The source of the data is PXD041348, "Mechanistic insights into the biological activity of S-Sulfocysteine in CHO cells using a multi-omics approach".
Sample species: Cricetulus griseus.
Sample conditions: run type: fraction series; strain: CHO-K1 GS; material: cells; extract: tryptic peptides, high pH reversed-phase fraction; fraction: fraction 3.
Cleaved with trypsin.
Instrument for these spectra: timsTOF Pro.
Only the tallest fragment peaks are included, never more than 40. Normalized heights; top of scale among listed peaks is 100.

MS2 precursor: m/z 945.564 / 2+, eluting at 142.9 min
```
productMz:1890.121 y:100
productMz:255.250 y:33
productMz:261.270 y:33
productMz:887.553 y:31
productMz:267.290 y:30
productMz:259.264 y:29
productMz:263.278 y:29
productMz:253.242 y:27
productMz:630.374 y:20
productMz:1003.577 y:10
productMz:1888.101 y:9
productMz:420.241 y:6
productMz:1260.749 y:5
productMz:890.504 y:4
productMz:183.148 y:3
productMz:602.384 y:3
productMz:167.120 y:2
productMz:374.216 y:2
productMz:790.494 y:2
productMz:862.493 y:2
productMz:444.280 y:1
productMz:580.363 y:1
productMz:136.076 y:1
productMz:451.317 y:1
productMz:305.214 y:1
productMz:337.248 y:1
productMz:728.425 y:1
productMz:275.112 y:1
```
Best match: [+304.2071]-DPIPYLPPLEK[+304.2071]
Reliability: 99%
Modified residues: a TMTpro tag on the N-terminus and a TMTpro tag on K11
Calculated mass: 1889.1159 Da
Backbone bonds with an ion: 7 of 10
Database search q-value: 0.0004
Measured neutral mass: 1889.113 Da
Fragment assignments:
```
productMz:1890.121 y:100 ann:precursor
productMz:255.250 y:33 ann:n/a
productMz:261.270 y:33 ann:n/a
productMz:887.553 y:31 ann:y5
productMz:267.290 y:30 ann:n/a
productMz:259.264 y:29 ann:n/a
productMz:263.278 y:29 ann:n/a
productMz:253.242 y:27 ann:n/a
productMz:630.374 y:20 ann:b3
productMz:1003.577 y:10 ann:b6
productMz:1888.101 y:9 ann:n/a
productMz:420.241 y:6 ann:b1
productMz:1260.749 y:5 ann:y8
productMz:890.504 y:4 ann:b5
productMz:183.148 y:3 ann:n/a
productMz:602.384 y:3 ann:a3
productMz:167.120 y:2 ann:n/a
productMz:374.216 y:2 ann:n/a
productMz:790.494 y:2 ann:y4
productMz:862.493 y:2 ann:a5
productMz:444.280 y:1 ann:y5++
productMz:580.363 y:1 ann:y2
productMz:136.076 y:1 ann:imm. Y
productMz:451.317 y:1 ann:y1
productMz:305.214 y:1 ann:cleaved tag
productMz:337.248 y:1 ann:n/a
productMz:728.425 y:1 ann:n/a
productMz:275.112 y:1 ann:n/a
```